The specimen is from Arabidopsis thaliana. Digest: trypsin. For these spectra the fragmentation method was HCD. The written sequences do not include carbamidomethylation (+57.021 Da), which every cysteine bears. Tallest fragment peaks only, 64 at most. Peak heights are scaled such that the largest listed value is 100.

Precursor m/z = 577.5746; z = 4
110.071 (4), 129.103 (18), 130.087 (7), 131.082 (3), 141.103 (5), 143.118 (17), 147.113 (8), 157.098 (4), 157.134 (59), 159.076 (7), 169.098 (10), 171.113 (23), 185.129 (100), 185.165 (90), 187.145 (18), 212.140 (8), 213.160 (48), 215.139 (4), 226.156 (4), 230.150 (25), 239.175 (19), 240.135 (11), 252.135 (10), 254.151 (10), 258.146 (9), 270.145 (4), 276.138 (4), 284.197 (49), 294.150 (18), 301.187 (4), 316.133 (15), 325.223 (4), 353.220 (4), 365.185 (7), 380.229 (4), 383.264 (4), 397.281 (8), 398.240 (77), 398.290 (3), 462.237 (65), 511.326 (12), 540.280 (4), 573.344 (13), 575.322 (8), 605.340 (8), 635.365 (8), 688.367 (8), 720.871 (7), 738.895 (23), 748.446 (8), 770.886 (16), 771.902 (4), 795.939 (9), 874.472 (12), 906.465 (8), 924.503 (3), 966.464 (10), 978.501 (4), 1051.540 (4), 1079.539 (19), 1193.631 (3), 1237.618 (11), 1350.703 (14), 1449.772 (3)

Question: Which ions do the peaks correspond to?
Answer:
- 147.11: y1+ +K
- 294.15: y2+ +M[+15.9949]
- 365.19: y3+ +A
- 462.24: y4+ +P
- 575.32: y5+ +I
- 605.34: y10++
- 770.89: y13++ +TDD
- 906.47: y16++ +GTI
- 185.13: b2+ +IA
- 284.20: b3+ +V
- 397.28: b4+ +L
- 129.10: y1-H2O+
- 130.09: y1-NH3+
- 230.15: y2-CH4SO+
- 276.14: y2-H2O+
- 301.19: y3-CH4SO+
- 398.24: y4-CH4SO+
- 511.33: y5-CH4SO+
- 540.28: y9-NH3++
- 573.34: y10-CH4SO++
- 738.90: y13-CH4SO++
- 874.47: y16-CH4SO++
- 157.13: a2+
- 240.14: internal-VGT-H2O
- 258.15: internal-VGT
- 316.13: internal-PAM[+15.9949]
- 383.26: internal-AVLV
- 110.07: imm. H

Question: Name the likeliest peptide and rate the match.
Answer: {"IAVLVGTITDDLRVHEIPAM[+15.9949]K": "99%"}

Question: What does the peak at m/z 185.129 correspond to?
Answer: You are looking at b2+ at m/z 185.129, which corresponds to the first 2 residues (IA), charge 1+.